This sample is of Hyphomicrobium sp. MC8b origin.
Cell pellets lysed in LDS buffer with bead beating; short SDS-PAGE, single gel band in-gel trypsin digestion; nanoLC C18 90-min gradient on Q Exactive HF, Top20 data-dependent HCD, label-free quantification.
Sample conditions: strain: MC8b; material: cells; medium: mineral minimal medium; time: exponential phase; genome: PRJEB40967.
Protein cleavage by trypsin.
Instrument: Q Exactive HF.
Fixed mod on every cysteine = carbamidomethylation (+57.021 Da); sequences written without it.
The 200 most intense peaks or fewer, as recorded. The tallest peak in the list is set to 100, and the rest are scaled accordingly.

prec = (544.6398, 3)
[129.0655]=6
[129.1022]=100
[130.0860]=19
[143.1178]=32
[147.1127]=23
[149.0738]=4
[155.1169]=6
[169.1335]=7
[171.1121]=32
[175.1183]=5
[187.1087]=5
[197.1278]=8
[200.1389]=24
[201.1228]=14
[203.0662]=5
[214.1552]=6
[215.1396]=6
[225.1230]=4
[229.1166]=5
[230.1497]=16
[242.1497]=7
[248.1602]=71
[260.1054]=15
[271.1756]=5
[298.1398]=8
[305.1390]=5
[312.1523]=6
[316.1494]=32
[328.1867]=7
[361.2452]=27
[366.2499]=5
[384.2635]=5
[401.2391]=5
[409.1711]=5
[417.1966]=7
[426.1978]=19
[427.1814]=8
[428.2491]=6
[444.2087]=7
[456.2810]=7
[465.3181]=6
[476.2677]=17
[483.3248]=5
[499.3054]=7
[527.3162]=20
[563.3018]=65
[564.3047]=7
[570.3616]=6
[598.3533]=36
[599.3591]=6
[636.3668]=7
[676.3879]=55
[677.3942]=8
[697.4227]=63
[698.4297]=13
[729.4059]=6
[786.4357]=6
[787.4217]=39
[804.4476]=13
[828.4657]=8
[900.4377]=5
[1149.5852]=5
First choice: VAAKLDVMQISDITK
Chance of being right: 99%
Elemental formula: C71H126N18O23S | Calculated mass: 1630.8964 Da | Error: +0.7 ppm | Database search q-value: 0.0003 | From protein: Electron transfer flavoprotein subunit alpha (SAMN04488557_3623, A0A1I7NU88) | Residues: 102-116 | Stretches of unproven order: V1-A2, K4-L5
Assigned peaks:
ion	m/z
y(1)	147.1127
y(2)	248.1602
y(3)	361.2452
y(4)	476.2677
y(5)	563.3018
y(6)	676.3879
y(7)	804.4476
y(10)	1149.5852
b(2)	171.1121
b(3)	242.1497
b(5)	483.3248
b(6)	598.3533
b(7)	697.4227
b(8)	828.4657
y(1)-H2O	129.1022
y(1)-NH3	130.0860
y(2)-H2O	230.1497
y(7)-H2O	786.4357
y(7)-NH3	787.4217
b(5)-H2O	465.3181
a(2)	143.1178
a(3)	214.1552
a(6)	570.3616
internal-IT-H2O	197.1278
internal-AK	200.1389
internal-IS	201.1228
internal-SD	203.0662
internal-IT	215.1396
internal-LD	229.1166
internal-MQ	260.1054
internal-AAK	271.1756
internal-ISD-H2O	298.1398
internal-ISD	316.1494
internal-LDV	328.1867
internal-SDIT	417.1966
internal-AKLD	428.2491
internal-QISD	444.2087
internal-KLDV	456.2810
y(5)+i	564.3047
b(6)+i	599.3591
y(6)+i	677.3942
b(7)+i	698.4297